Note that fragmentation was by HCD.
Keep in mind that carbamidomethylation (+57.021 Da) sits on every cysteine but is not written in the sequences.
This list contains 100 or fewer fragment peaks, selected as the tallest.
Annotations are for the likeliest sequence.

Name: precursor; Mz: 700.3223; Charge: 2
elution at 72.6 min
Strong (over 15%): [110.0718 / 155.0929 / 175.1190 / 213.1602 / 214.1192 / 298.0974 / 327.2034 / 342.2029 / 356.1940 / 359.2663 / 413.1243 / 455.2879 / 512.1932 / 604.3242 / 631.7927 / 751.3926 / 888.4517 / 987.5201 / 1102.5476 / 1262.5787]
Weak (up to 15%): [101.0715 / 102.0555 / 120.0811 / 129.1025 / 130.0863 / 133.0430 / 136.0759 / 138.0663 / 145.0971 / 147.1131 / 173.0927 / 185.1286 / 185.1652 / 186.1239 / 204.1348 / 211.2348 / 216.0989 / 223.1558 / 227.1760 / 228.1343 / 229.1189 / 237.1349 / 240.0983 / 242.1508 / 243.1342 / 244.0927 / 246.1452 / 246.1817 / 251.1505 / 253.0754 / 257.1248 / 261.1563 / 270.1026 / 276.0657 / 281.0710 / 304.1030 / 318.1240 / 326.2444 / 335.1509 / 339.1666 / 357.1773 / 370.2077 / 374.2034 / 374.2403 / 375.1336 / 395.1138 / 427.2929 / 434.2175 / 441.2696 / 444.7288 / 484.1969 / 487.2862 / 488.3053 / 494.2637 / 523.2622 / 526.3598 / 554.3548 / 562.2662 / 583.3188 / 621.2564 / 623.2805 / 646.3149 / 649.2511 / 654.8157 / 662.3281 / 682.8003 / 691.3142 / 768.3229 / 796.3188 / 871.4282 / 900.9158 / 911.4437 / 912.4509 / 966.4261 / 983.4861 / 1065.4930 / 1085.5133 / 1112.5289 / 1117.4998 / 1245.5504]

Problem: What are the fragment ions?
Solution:
  110.0718 H immonium
  120.0811 F immonium
  133.0430 C(cam) immonium
  175.1190 y1+
  185.1652 internal-LV-CO
  213.1602 internal-LV
  237.1349 internal-VH
  270.1026 a2+
  276.0657 internal-CD
  298.0974 b2+
  318.1240 y2-NH3+
  335.1509 y2+
  375.1336 internal-CDV
  395.1138 b3-H2O+
  413.1243 b3+
  434.2175 y3+
  444.7288 y7++
  484.1969 a4+
  494.2637 y8++
  512.1932 b4+
  604.3242 y5+
  621.2564 a5+
  623.2805 y10-NH3++
  631.7927 y10++
  649.2511 b5+
  691.3142 precursor-H2O++
  751.3926 y6+
  768.3229 a6+
  796.3188 b6+
  871.4282 y7-NH3+
  888.4517 y7+
  966.4261 b8+
  987.5201 y8+
  1065.4930 b9+
  1085.5133 y9-NH3+
  1102.5476 y9+
  1245.5504 y10-NH3+
  1262.5787 y10+

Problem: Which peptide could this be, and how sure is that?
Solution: HCDVHFGLVCR
Posterior probability: 99%

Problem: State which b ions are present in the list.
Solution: b2, b3, b4, b5, b6, b8 and b9.

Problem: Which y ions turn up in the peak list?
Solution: y1, y2, y3, y5, y6, y7, y8, y9 and y10.